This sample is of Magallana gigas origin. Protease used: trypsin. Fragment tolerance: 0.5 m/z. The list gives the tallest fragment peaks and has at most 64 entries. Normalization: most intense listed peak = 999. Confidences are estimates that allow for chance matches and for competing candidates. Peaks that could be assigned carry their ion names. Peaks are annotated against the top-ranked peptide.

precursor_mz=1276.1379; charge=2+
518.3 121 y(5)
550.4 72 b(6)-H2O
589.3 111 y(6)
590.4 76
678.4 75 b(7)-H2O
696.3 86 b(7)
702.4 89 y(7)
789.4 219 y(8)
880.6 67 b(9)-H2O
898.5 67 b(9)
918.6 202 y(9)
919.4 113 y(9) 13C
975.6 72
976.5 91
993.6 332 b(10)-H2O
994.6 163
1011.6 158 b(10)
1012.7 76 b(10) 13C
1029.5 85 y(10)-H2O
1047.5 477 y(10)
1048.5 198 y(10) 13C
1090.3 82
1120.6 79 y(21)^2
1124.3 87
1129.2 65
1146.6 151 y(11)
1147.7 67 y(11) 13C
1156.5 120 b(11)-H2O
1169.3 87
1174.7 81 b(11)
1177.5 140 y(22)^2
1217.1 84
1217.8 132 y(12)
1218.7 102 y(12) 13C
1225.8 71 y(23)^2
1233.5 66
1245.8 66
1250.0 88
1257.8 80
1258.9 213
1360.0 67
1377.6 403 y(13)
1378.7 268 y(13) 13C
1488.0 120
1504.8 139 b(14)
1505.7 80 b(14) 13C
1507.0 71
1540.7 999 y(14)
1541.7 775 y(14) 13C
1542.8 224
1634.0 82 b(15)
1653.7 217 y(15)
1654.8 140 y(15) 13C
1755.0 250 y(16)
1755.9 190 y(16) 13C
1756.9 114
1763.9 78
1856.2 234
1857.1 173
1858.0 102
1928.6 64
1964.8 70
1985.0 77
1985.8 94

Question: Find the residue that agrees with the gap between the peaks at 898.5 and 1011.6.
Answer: A difference of 113.1 is observed; it matches leucine or isoleucine (L/I), residue mass 113.1.

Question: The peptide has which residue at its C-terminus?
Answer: K (lysine).

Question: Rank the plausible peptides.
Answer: TPLQGAQTTIYC[Carbamidomethyl]AVEESLANVTGK (very strong)

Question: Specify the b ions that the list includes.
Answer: b7, b9, b10, b11, b14 and b15.

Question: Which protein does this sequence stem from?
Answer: Retinol dehydrogenase 13 (A0A8W8I872), residues 275 to 298 (not unique: other genes encoding it, 1).

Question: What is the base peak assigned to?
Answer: The annotation at m/z 1540.7 is y(14), which stands for the last 14 residues (YCAVEESLANVTGK), charge 1+.